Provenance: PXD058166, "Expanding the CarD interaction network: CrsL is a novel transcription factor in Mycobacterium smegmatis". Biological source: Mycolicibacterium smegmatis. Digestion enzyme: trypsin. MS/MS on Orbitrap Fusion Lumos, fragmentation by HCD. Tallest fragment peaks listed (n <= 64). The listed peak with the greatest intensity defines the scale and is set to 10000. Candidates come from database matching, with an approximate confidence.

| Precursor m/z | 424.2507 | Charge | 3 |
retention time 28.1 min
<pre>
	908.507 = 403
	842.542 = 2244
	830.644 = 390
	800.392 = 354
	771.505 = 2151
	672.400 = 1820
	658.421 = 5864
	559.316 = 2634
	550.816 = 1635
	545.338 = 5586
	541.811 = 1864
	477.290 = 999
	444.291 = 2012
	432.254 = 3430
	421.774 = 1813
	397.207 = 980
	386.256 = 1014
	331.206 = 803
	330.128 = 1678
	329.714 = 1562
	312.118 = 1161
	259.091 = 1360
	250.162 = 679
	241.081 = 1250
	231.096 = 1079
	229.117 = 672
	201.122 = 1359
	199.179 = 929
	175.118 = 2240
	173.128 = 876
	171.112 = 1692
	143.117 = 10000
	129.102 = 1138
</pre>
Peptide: AVEEALLIKER [99%]
Modifications: none
Cleavages seen: 7 of 10
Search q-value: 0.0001
Protein: Electron transfer flavoprotein subunit beta (etfB, I7G6A9)
Neutral mass: 1269.730 Da
Explained peaks:
a2 143.117
y5 658.421
y4 545.338
y3 432.254
y7 842.542
y1 175.118
y6 771.505
y9-H2O^2 541.811
y7^2 421.774
b2 171.112
int EEA 330.128
y9^2 550.816
y5^2 329.714
int EE 259.091
int VE-CO 201.122
int EE-H2O 241.081
int EEA-H2O 312.118
int EE-CO 231.096
y6^2 386.256
y8-H2O^2 477.290
int VE 229.117
Probably co-isolated: SSLDLGVR (2+, m/z 423.74): y3 331.206, y4 444.291, y5 559.316, y6 672.400